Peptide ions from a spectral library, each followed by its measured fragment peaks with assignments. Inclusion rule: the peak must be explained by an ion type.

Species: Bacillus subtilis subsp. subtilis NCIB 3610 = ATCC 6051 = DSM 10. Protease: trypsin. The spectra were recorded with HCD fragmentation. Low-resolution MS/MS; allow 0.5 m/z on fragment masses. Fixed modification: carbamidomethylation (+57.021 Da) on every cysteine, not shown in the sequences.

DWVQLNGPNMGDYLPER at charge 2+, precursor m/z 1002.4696
274.16	316	a(2)
284.17	199	b(2)-18
302.14	803	b(2)
384.18	109	y(3)-17 or b(3)-17
401.18	999	y(3)
402.18	288	y(3) M+1
497.14	32	y(4)-17
514.22	142	y(4)
529.17	99	b(4)
625.21	42	b(5)-17
642.15	85	b(5)
643.22	47	b(5) M+1
677.26	234	y(5)
678.23	117	y(5) M+1
813.31	38	b(7)
849.32	171	y(7)
850.37	82	y(7) M+1
980.50	32	y(8)
1191.52	153	y(10)
Assignment confidence: 99%

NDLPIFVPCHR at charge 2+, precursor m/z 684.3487
230.13	645	b(2)
312.15	275	y(2)
326.13	231	b(3)-17
343.15	482	b(3)
472.18	233	y(3)
513.32	265	y(8)^2
553.32	343	b(5)
569.25	936	y(4)
570.20	395	y(4) M+1
668.29	377	y(5)
669.43	176	y(5) M+1
1025.47	999	y(8)
1026.48	404	y(8) M+1
Assignment confidence: 99%

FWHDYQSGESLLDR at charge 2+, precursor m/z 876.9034
290.18	77	y(2)
306.19	197	a(2)
334.18	75	b(2)
403.23	87	y(3)
453.17	78	b(3)-18
471.17	410	b(3)
472.26	76	b(3) M+1
516.29	75	y(4)
568.16	25	b(4)-18
586.08	291	b(4)
587.27	51	b(4) M+1
603.31	239	y(5)
604.37	27	y(5) M+1
710.46	999	y(12)^2
715.35	25	y(6)-17
721.27	63	a(5)
732.33	51	y(6)
749.28	87	b(5)
789.35	221	y(7)
790.42	45	y(7) M+1
803.51	117	y(13)^2
858.34	25	y(8)-18
986.40	56	y(9)-18
1004.50	334	y(9)
1005.60	88	y(9) M+1
1132.32	33	b(9)-18
1149.47	27	y(10)-18
1167.50	714	y(10)
1168.62	304	y(10) M+1
Assignment confidence: 99%